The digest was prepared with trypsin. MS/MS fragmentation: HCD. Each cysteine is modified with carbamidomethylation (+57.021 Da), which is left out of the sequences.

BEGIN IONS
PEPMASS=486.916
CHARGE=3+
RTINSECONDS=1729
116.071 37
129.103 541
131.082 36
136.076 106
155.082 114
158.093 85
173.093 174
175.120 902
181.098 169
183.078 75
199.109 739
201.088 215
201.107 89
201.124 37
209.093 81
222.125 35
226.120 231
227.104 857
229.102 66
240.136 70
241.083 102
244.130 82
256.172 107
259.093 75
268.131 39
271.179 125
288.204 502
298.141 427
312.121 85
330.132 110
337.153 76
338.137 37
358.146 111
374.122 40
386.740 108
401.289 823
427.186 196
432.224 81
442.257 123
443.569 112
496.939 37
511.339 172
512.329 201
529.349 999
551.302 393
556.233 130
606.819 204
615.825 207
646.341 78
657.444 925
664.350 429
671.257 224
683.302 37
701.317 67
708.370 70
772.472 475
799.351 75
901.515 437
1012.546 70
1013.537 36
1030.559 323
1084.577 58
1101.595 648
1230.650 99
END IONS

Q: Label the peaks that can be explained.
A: 175.120 (y(1)), 288.204 (y(2)), 401.289 (y(3)), 529.349 (y(4)), 657.444 (y(5)), 772.472 (y(6)), 386.740 (y(6)^2), 901.515 (y(7)), 1030.559 (y(8)), 1101.595 (y(9)), 551.302 (y(9)^2), 1230.650 (y(10)), 615.825 (y(10)^2), 664.350 (y(11)^2), 229.102 (b(2)), 358.146 (b(3)), 158.093 (y(1)-17), 271.179 (y(2)-17), 511.339 (y(4)-18), 442.257 (y(7)-18^2), 1012.546 (y(8)-18), 1013.537 (y(8)-17), 1084.577 (y(9)-17), 606.819 (y(10)-18^2), 201.107 (a(2)), 173.093 (int(EA-28)), 183.078 (int(EA-18)), 199.109 (int(PE-28)), 201.088 (int(EA)), 209.093 (int(PE-18)), 227.104 (int(PE)), 241.083 (int(EE-18)), 244.130 (int(N(deam)K)), 259.093 (int(EE)), 298.141 (int(PEA)), 312.121 (int(EAE-18)), 330.132 (int(EAE)), 374.122 (int(EEN(deam))), 427.186 (int(PEAE)), 671.257 (int(PEAEEN(deam)))

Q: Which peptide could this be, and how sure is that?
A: MPEAEEN(deam)KQIIR - confident, 99%